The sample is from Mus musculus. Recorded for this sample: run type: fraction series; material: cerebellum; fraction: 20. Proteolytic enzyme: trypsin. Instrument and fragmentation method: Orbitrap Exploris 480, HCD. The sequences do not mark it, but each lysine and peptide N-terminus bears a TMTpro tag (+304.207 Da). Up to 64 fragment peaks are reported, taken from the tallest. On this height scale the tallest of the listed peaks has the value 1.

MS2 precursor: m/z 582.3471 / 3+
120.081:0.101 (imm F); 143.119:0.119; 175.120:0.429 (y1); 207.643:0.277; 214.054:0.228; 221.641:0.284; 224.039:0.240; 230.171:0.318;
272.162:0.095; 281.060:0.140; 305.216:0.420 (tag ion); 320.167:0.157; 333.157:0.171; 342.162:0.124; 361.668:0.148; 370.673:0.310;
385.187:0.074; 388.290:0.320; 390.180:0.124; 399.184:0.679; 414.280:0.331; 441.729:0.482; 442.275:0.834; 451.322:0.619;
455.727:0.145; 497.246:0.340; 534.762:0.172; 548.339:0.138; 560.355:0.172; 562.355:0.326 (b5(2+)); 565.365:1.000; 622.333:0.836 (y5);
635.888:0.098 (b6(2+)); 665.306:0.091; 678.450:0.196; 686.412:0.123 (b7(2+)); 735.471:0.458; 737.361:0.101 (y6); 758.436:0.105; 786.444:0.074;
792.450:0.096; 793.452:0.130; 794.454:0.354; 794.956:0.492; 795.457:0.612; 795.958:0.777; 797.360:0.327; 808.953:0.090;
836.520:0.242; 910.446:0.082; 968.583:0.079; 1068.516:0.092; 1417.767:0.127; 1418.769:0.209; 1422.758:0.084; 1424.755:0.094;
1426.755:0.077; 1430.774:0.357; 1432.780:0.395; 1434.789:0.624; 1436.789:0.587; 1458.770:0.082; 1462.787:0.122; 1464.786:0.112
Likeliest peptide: GTLKDFTAQR - 90%
PTMs: only the fixed ones; Chemical formula: C65[13C]14H131N17[15N]4O22; Theoretical neutral mass: 1744.0129 Da; Mass error: +3.8 ppm; Matched intensity: 14%; Bond coverage: 5 of 9; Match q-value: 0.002; Organism: Mus musculus; Precursor neutral mass: 1744.019 Da; Order not shown by the fragments: G1-K4, A8-Q9